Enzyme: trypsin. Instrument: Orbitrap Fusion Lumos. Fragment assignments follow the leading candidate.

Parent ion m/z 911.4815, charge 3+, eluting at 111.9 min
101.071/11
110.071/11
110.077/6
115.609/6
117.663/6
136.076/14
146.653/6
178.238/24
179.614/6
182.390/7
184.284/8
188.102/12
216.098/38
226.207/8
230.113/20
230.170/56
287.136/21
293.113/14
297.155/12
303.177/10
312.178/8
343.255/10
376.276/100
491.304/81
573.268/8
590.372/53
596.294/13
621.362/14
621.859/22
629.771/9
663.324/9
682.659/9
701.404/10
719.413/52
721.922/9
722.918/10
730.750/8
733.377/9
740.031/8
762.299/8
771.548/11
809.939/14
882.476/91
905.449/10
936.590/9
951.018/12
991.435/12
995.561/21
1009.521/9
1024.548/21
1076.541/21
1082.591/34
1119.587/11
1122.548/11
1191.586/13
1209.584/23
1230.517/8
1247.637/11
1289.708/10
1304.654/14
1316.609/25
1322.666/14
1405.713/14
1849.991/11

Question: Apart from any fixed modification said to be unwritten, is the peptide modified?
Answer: Yes. Modification entry: a TMT 6/10/11-plex tag on K22.

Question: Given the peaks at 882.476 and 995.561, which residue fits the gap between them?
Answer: The peaks are 113.085 apart, matching leucine or isoleucine (L/I) with residue mass 113.084.

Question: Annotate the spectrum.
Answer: 101.071 -> immonium Q, 110.071 -> immonium H, 136.076 -> immonium Y, 188.102 -> a2, 216.098 -> b2, 230.113 -> int(TQ), 230.170 -> tag ion, 287.136 -> b3, 293.113 -> int(YE), 376.276 -> y1, 491.304 -> y2, 590.372 -> y3, 596.294 -> b11-H2O++, 701.404 -> y4-H2O, 719.413 -> y4, 882.476 -> y5, 995.561 -> y6, 1082.591 -> y7, 1122.548 -> b10, 1191.586 -> b11-H2O, 1209.584 -> b11, 1304.654 -> b12-H2O, 1322.666 -> b12, 1405.713 -> b13-H2O

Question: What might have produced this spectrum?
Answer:
#1 NTALETLHQNSITQVSIYEVDK[+229.1629], 98%

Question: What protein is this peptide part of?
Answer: Actin-related protein 2/3 complex subunit (A0ABI7WBZ5), residues 316 to 337 (shared; other genes: 2).

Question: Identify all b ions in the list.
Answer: b2, b3, b10, b11 and b12.

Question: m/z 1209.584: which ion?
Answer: m/z 1209.584 is due to b11, that is, the first 11 residues (NTALETLHQNS), charge 1+.